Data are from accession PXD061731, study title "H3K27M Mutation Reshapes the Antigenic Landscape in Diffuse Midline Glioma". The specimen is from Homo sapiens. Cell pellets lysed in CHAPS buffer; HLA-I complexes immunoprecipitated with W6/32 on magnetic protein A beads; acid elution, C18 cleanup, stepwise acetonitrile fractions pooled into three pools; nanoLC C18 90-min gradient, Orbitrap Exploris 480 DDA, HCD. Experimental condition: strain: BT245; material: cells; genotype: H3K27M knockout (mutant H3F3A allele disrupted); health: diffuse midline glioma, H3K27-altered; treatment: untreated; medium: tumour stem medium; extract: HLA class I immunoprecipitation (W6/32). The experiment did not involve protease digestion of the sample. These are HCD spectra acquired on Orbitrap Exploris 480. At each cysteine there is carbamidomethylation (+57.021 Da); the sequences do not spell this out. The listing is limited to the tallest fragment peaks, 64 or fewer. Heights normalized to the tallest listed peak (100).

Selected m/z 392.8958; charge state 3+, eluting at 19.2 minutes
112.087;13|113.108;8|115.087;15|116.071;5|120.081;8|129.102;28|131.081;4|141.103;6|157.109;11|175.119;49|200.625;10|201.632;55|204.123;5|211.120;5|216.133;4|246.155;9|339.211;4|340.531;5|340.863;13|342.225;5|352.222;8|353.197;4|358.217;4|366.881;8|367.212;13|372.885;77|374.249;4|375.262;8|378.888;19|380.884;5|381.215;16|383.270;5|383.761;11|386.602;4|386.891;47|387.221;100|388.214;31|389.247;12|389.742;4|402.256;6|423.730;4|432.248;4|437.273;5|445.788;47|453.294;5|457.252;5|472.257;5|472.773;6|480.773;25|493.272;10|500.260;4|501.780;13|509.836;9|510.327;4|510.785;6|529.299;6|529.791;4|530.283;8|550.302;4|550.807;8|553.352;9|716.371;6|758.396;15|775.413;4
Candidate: RSRFLDARR
Probability correct: 99%
PTMs: none
Error: +1.7 ppm
Share of listed intensity explained: 48%
Cleavages seen: 5 of 8
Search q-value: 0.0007
Peaks accounted for: imm. R-NH3 (112.087), imm. F (120.081), y1-H2O+ (157.109), y1+ (175.119), b3++ (200.625), y3++ (201.632), y8+++ (340.863), precursor-H2O+++ (386.891), precursor-NH3+++ (387.221), b6++ (388.214), y3+ (402.256), b7++ (423.730), b8-NH3++ (493.272), y4-NH3+ (500.260), b8++ (501.780), y8++ (510.785), b4-H2O+ (529.299), b4-NH3+ (530.283), b6-NH3+ (758.396), b6+ (775.413)